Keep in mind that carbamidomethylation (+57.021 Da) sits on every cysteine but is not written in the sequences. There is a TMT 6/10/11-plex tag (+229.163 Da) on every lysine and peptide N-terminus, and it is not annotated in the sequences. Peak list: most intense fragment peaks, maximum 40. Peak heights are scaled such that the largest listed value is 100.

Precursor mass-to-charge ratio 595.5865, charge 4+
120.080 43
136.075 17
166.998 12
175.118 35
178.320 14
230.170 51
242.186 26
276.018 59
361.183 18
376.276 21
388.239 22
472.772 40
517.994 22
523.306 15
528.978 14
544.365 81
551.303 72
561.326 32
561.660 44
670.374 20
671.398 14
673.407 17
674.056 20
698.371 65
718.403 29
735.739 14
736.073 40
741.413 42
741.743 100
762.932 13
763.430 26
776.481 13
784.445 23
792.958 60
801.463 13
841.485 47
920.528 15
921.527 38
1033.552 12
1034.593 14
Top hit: GTYFPPGKEPKEGER - almost certain
Modified residues: only the fixed ones
Protein match: Probable ATP-dependent RNA helicase DDX46 (DDX46, Q7L014)
Position in protein: 970-984
Protein's organism: Homo sapiens
Stretches of unproven order: G1-T2, P6-E9, P10-E12, G13-E14
Peak annotations:
120.080 43 imm. F
136.075 17 imm. Y
166.998 12 n/a
175.118 35 y1
178.320 14 n/a
230.170 51 whole tag
242.186 26 n/a
276.018 59 n/a
361.183 18 y3
376.276 21 n/a
388.239 22 b2
472.772 40 y6²⁺
517.994 22 n/a
523.306 15 a3
528.978 14 y10³⁺
544.365 81 n/a
551.303 72 b3
561.326 32 y11³⁺
561.660 44 y11³⁺ iso1
670.374 20 a4
671.398 14 n/a
673.407 17 n/a
674.056 20 n/a
698.371 65 b4
718.403 29 b9²⁺
735.739 14 b14³⁺
736.073 40 n/a
741.413 42 n/a
741.743 100 n/a
762.932 13 n/a
763.430 26 n/a
776.481 13 n/a
784.445 23 y10-NH3²⁺
792.958 60 y10²⁺
801.463 13 n/a
841.485 47 y11²⁺
920.528 15 n/a
921.527 38 n/a
1033.552 12 n/a
1034.593 14 n/a

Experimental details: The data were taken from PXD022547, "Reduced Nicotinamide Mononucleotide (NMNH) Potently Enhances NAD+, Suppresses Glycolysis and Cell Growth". The sample derives from Homo sapiens. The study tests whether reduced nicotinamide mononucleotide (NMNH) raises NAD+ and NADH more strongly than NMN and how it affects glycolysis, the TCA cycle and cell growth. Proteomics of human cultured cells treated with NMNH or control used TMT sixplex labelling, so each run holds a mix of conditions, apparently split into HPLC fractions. Conditions of this sample: material: cultured cells. The protease used was trypsin. MS/MS on Orbitrap Fusion Lumos, fragmentation by HCD.